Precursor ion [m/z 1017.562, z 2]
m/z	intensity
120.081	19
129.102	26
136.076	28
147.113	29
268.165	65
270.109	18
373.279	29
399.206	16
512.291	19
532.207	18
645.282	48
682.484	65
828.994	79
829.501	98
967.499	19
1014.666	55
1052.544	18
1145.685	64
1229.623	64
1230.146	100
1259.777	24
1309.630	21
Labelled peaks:
* 147.113 = y1 +K
* 373.279 = y3 +LL
* 682.484 = y6 +PLV
* 1014.666 = y9 +GFK
* 828.994 = y15++
* 532.207 = b5
* 645.282 = b6 +L
* 129.102 = y1-H2O
* 268.165 = internal-PGL
* 270.109 = internal-DPG
* 399.206 = internal-PGLM
* 512.291 = internal-PGLML
* 120.081 = immonium F
* 829.501 = y15++ isotope
Peptide call: FDDPGLMLMGFKPLVLLK
Confidence: highly likely, 90%
Mods: none
Molecular formula: C97H156N20O23S2
Theoretical neutral mass: 2033.1094 Da
Protein match: X-ray repair cross-complementing protein 6 (XRCC6, P12956)
Location: 340-357
Organism: Homo sapiens
Observed mass: 2033.109 Da

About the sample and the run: Source organism: Homo sapiens. Digest: trypsin. The spectra were recorded on Q Exactive.